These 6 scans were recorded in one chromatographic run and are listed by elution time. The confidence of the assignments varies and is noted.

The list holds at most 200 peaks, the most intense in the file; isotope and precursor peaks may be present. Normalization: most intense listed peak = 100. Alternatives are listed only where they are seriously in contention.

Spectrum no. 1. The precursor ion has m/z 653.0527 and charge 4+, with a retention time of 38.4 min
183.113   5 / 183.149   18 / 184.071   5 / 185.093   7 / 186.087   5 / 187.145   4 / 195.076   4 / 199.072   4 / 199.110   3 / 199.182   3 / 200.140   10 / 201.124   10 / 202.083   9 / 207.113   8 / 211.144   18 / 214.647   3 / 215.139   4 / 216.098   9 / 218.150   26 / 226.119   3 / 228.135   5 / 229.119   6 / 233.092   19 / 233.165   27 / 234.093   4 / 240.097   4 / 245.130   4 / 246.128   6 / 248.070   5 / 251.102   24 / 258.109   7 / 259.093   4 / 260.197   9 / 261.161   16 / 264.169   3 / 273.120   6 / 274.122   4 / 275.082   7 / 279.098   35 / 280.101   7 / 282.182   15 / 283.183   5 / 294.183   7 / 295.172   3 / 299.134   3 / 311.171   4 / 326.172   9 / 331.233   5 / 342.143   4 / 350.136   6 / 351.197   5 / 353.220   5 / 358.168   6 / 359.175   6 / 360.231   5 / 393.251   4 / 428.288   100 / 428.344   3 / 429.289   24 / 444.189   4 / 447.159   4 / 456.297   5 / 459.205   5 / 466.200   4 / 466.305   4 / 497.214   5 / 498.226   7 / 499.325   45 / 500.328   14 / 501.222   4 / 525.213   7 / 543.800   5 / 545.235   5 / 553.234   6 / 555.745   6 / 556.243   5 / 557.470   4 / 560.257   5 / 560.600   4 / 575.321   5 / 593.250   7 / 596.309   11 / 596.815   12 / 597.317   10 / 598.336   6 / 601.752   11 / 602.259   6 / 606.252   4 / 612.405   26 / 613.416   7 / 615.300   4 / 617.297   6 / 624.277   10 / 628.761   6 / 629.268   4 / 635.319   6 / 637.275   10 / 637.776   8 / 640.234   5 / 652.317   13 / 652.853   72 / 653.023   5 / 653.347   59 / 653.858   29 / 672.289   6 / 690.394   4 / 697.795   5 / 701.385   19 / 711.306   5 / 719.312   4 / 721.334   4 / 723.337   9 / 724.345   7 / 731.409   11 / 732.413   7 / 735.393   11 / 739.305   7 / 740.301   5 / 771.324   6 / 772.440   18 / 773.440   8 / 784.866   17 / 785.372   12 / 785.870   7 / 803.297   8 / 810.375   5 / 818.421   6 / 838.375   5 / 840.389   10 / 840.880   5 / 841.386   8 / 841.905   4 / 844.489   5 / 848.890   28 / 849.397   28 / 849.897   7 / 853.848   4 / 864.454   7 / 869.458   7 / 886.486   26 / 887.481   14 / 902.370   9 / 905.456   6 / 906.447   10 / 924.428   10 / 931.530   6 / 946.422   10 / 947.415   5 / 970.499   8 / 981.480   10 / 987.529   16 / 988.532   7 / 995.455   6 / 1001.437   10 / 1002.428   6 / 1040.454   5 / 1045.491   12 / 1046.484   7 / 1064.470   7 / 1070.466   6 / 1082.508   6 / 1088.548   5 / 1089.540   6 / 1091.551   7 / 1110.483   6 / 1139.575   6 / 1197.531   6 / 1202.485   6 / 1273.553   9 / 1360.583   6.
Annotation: 218.15: y2, 331.23: y3, 428.29: y4, 214.65: y4++, 499.33: y5, 612.41: y6, 772.44: y7, 886.49: y8, 987.53: y9, 279.10: b2, 350.14: b3, 803.30: b7, 902.37: b8, 1001.44: b9, 501.22: b9++, 601.75: b11++, 1273.55: b12, 637.28: b12++, 1360.58: b13, 200.14: y2-H2O, 201.12: y2-NH3, 869.46: y8-NH3, 970.50: y9-NH3, 1070.47: b10-H2O, 593.25: b11-NH3++, 628.76: b12-NH3++, 672.29: b13-NH3++, 251.10: a2, 183.15: int(PL-CO), 184.07: int(SN-H2O), 186.09: int(NA), 202.08: int(SN), 211.14: int(PL), 216.10: int(TN), 246.13: int(C[+57.0215]L-CO), 248.07: int(SC[+57.0215]), 273.12: int(ASN), 274.12: int(C[+57.0215]L), 275.08: int(NC[+57.0215]), 282.18: int(LAP), 353.22: int(APLA), 459.21: int(NC[+57.0215]LA), 280.10: b2 M+1, 283.18: int(LAP) M+1, 429.29: y4 M+1, 500.33: y5 M+1, 602.26: b11++ M+1, 629.27: b12-NH3++ M+1, 637.78: b12++ M+1, 773.44: y7 M+1, 988.53: y9 M+1
Sequence: YDASNDHVVSNASC[+57.0215]TTNC[+57.0215]LAPLAK via the M+1 peak
How sure: very strong, 99%

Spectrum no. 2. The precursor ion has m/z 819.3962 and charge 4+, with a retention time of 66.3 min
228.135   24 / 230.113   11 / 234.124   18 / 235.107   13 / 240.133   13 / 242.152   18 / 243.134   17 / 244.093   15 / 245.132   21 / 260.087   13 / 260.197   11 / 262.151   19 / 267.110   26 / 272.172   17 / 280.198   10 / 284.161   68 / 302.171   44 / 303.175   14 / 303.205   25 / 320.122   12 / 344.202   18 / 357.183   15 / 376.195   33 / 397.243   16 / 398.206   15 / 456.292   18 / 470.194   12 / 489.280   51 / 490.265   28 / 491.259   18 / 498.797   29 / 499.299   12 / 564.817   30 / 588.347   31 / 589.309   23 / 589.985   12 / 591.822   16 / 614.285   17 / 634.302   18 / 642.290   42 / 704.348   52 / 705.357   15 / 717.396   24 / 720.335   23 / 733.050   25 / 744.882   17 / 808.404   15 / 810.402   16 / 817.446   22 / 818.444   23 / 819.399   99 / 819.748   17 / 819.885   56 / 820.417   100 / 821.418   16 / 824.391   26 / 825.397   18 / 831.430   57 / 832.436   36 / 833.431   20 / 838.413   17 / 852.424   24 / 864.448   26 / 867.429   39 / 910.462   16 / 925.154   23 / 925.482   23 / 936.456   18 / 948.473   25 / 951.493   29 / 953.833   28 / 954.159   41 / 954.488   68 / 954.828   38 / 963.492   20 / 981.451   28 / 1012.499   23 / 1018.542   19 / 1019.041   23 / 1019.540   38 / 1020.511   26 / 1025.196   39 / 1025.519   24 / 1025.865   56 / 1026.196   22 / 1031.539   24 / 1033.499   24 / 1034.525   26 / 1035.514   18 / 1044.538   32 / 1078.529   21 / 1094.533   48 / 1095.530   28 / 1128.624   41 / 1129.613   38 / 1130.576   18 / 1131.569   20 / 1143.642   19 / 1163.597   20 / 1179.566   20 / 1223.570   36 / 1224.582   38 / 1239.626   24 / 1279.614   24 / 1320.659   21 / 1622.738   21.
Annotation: 376.20: y3, 489.28: y4, 588.35: y5, 717.40: y6, 831.43: y7, 1044.54: y9, 642.29: b5, 852.42: b7, 951.49: b8, 1034.53: b9-H2O, 832.44: y7 M+1
Sequence: LDEHFPLVTWQTGSGTQSNMNVNEVISNR via the M+1 peak
How sure: moderate, 65%
Other candidates: LDEHFPLVTWQTGSGTQSN[+0.9840]MNVNEVISNR [very weak, 10%]
A deamidated peptide is hard to tell from a heavier isotope of the unmodified one.

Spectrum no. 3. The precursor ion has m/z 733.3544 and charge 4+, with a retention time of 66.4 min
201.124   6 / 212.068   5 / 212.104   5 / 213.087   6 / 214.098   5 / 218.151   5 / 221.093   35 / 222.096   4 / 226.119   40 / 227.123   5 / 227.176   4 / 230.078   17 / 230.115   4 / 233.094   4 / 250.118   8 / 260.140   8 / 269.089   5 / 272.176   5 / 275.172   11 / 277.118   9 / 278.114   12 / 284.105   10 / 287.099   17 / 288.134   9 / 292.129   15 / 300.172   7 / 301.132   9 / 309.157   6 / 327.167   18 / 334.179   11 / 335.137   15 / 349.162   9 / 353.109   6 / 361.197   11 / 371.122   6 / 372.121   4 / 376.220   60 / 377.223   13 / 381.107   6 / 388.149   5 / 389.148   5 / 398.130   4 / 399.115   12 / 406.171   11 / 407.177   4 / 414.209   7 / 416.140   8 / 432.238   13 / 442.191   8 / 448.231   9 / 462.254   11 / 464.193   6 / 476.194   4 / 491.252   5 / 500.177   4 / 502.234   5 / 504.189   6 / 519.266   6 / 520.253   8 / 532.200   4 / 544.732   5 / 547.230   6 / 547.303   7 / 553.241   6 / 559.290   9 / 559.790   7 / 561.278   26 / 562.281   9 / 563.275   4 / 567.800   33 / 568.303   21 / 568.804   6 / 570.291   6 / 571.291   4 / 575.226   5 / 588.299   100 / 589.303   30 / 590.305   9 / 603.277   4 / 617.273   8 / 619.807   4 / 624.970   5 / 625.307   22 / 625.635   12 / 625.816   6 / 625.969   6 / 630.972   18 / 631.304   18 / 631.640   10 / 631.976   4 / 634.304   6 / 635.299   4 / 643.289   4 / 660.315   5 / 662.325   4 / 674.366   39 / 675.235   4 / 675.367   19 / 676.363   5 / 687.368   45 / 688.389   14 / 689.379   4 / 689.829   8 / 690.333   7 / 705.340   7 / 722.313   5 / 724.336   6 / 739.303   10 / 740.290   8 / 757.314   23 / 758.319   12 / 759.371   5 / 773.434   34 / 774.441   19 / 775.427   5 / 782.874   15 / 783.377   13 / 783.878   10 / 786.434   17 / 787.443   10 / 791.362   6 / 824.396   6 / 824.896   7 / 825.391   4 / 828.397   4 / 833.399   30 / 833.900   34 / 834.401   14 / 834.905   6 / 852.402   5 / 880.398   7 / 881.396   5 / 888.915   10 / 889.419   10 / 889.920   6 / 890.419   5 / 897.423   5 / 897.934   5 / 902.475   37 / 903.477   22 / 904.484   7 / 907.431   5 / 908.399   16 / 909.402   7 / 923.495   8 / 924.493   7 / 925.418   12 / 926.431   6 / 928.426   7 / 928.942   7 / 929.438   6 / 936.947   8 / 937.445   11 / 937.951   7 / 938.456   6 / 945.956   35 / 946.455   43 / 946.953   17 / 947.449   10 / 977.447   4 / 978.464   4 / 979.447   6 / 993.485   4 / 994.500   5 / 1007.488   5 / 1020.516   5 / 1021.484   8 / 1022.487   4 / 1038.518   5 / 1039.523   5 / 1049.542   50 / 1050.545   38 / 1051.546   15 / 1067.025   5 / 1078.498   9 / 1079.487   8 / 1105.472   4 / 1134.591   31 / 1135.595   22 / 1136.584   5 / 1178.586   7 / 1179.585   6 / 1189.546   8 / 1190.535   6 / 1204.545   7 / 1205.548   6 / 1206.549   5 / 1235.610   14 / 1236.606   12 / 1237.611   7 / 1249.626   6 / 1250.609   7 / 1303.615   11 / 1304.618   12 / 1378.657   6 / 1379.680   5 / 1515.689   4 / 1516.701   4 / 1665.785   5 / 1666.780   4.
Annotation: 218.15: y2, 275.17: y3, 376.22: y4, 491.25: y5, 588.30: y6, 687.37: y7, 786.43: y8, 923.50: y9, 462.25: y9++, 519.27: y10++, 1134.59: y11, 567.80: y11++, 1249.63: y12, 625.31: y12++, 1378.66: y13, 689.83: y13++, 782.87: y14++, 1665.79: y15, 833.40: y15++, 897.42: y16++, 945.96: y17++, 630.97: y17+++, 221.09: b2, 334.18: b3, 520.25: b4, 634.30: b5, 925.42: b8, 1038.52: b9, 201.12: y2-NH3, 570.29: y6-H2O, 1020.52: y10-NH3, 559.29: y11-NH3++, 824.40: y15-H2O++, 824.90: y15-NH3++, 888.92: y16-NH3++, 936.95: y17-H2O++, 937.45: y17-NH3++, 993.49: y18-H2O++, 617.27: b5-NH3, 908.40: b8-NH3, 1021.48: b9-NH3, 212.10: int(PN), 213.09: int(DP), 226.12: int(PQ), 230.12: int(QT), 250.12: int(NY-CO), 260.14: int(TW-CO), 272.18: int(IW-CO), 278.11: int(NY), 288.13: int(TW), 292.13: int(YGA), 300.17: int(IW), 301.13: int(WN), 309.16: int(PQT-H2O), 327.17: int(PQT), 335.14: int(NYG), 349.16: int(PNH), 406.17: int(NYGA), 442.19: int(PDTGA), 448.23: int(PNHV), 464.19: int(WNY), 532.20: int(TWED), 547.30: int(PNHVV), 757.31: int(PQTWED), 222.10: b2 M+1, 227.12: int(PQ) M+1, 377.22: y4 M+1, 407.18: int(NYGA) M+1, 559.79: y11-NH3++ M+1, 568.30: y11++ M+1, 568.80: y11++ M+2, 571.29: y6-H2O M+1, 589.30: y6 M+1, 590.31: y6 M+2, 631.30: y17+++ M+1, 631.64: y17+++ M+2, 631.98: y17+++ M+3, 690.33: y13++ M+1, 758.32: int(PQTWED) M+1, 783.38: y14++ M+1, 783.88: y14++ M+2, 787.44: y8 M+1, 825.39: y15-NH3++ M+1, 833.90: y15++ M+1, 834.40: y15++ M+2, 834.91: y15++ M+3, 889.42: y16-NH3++ M+1, 889.92: y16-NH3++ M+2, 890.42: y16-NH3++ M+3, 909.40: b8-NH3 M+1, 924.49: y9 M+1, 937.95: y17-NH3++ M+1, 938.46: y17-NH3++ M+2, 946.46: y17++ M+1, 946.95: y17++ M+2, 947.45: y17++ M+3, 1022.49: b9-NH3 M+1, 1039.52: b9 M+1, 1135.60: y11 M+1, 1666.78: y15 M+1
Sequence: GYIWNYGALPQTWEDPNHVVPDTGAK via the M+2 peak
How sure: strong, 95%

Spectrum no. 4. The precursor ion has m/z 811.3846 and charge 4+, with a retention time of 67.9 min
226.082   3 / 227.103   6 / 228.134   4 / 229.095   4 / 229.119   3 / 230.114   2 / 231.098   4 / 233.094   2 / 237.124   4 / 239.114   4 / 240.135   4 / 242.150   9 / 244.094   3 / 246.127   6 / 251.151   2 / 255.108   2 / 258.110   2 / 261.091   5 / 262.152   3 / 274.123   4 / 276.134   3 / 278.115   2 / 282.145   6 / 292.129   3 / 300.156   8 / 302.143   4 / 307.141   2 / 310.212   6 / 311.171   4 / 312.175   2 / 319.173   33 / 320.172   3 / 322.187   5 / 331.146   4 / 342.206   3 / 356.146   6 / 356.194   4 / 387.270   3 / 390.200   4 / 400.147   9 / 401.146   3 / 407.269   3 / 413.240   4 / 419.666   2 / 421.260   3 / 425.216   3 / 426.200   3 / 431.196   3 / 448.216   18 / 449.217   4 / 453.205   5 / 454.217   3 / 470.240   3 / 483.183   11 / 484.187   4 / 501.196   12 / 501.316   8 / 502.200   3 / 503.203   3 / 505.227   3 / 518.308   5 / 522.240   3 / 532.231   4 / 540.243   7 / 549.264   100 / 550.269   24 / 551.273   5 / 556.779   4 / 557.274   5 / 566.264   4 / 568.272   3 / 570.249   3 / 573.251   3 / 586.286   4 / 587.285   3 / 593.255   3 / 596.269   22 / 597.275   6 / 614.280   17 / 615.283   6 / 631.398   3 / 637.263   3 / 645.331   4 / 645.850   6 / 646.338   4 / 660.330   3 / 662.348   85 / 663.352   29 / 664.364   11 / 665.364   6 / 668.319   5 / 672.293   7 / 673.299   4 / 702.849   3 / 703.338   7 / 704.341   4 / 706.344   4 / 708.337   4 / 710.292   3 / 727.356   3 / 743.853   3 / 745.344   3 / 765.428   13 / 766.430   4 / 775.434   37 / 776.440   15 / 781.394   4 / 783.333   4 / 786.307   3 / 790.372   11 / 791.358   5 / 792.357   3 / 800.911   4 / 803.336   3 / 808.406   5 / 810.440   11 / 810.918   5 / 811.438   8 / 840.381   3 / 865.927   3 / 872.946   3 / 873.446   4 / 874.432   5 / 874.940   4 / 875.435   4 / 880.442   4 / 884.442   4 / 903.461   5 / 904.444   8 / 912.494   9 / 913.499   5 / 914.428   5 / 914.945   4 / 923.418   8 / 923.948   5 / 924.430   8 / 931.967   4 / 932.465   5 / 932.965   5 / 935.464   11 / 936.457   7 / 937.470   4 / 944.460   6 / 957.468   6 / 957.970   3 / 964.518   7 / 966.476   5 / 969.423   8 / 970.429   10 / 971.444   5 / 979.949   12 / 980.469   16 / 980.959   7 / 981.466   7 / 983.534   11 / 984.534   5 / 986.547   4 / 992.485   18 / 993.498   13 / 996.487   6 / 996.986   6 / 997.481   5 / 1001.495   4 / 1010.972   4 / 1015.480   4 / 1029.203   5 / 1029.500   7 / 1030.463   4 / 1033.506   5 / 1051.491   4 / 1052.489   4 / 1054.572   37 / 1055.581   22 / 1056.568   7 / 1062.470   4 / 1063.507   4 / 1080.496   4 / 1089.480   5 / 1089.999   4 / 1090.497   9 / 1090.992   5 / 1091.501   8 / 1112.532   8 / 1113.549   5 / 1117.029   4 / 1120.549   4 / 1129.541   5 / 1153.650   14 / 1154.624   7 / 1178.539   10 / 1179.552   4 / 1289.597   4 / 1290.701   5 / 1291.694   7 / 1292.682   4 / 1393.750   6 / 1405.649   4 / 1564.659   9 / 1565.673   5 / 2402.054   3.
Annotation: 262.15: y2, 319.17: y3, 448.22: y4, 549.26: y5, 662.35: y6, 775.43: y7, 935.46: y8, 992.49: y9, 1120.55: y11, 727.36: y14++, 242.15: b3, 356.19: b4, 470.24: b5, 557.27: b6, 672.29: b7, 803.34: b8, 923.42: b17++, 1090.00: b20++, 453.21: b5-NH3, 540.24: b6-NH3, 786.31: b8-NH3, 1052.49: b19-H2O++, 228.13: int(IN), 229.10: int(NN), 231.10: int(TE), 233.09: int(ME-CO), 246.13: int(C[+57.0215]L-CO), 261.09: int(ME), 274.12: int(C[+57.0215]L), 276.13: int(QF), 292.13: int(YGA), 331.15: int(GC[+57.0215]L), 449.22: y4 M+1, 550.27: y5 M+1, 551.27: y5 M+2, 663.35: y6 M+1, 673.30: b7 M+1, 776.44: y7 M+1, 1090.50: b20++ M+1, 1090.99: b20++ M+2, 1091.50: b20++ M+3
Sequence: AGINNSDMEFVQFHPTGIYGAGC[+57.0215]LITEGSR via the M+1 peak
How sure: very strong, 99%

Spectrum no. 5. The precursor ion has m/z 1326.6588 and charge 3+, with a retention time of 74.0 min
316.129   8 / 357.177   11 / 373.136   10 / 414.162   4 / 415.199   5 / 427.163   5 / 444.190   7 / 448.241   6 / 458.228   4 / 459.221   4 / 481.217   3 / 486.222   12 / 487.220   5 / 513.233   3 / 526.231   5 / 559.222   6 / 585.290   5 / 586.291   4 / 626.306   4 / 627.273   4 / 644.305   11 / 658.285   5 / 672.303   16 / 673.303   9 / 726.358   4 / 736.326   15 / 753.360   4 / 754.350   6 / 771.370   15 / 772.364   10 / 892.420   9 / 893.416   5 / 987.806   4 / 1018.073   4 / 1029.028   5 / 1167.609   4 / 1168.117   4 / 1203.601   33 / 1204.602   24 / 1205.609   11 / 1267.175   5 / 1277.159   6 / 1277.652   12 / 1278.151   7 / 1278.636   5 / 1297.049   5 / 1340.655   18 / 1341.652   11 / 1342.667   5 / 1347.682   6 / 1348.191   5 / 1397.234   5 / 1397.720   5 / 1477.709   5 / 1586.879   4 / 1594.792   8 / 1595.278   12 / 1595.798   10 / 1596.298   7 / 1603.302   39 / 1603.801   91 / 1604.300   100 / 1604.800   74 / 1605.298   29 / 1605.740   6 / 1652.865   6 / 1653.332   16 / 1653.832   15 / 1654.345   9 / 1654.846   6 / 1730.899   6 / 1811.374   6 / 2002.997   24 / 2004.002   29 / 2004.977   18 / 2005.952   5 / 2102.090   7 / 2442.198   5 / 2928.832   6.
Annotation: 448.24: y4, 736.33: y7, 892.42: y9, 1203.60: y12, 1267.18: y24++, 1603.30: y30++, 357.18: b3, 486.22: b4, 672.30: b5, 771.37: b6, 1594.79: y30-NH3++, 753.36: b6-H2O, 754.35: b6-NH3, 1477.71: b26-NH3++, 458.23: a4, 644.31: a5, 373.14: int(DQE), 414.16: int(PNSD), 415.20: int(EWV), 444.19: int(QEW), 513.23: int(PNSDV), 487.22: b4 M+1, 673.30: b5 M+1, 1204.60: y12 M+1, 1205.61: y12 M+2, 1603.80: y30++ M+1, 1604.30: y30++ M+2, 1604.80: y30++ M+3
Sequence: LDQEWVPNSDVC[+57.0215]SLYLRPTLIGTDPTLGVGC[+57.0215]ATEAK via the M+2 peak
How sure: weak, 55%
Other candidates: LDQEWVPN[+0.9840]SDVC[+57.0215]SLYLRPTLIGTDPTLGVGC[+57.0215]ATEAK via the M+1 peak [very weak, 35%]
A deamidated peptide is hard to tell from a heavier isotope of the unmodified one.

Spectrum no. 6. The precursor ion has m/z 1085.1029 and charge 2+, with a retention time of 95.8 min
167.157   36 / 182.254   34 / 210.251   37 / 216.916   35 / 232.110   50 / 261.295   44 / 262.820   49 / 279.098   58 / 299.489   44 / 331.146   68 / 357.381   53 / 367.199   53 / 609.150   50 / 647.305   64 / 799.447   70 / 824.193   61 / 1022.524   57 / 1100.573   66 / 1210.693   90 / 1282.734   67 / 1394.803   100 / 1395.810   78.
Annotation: 367.20: y3, 799.45: y7, 1210.69: y12, 1394.80: y14, 331.15: b3, 232.11: a2, 1395.81: y14 M+1
Sequence: C[+57.0215]VATTAAVLAGGALIGYLVGYK via the M+1 peak
How sure: weak, 60%

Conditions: Proteolysis: trypsin. The technique used to fragment the peptides was HCD.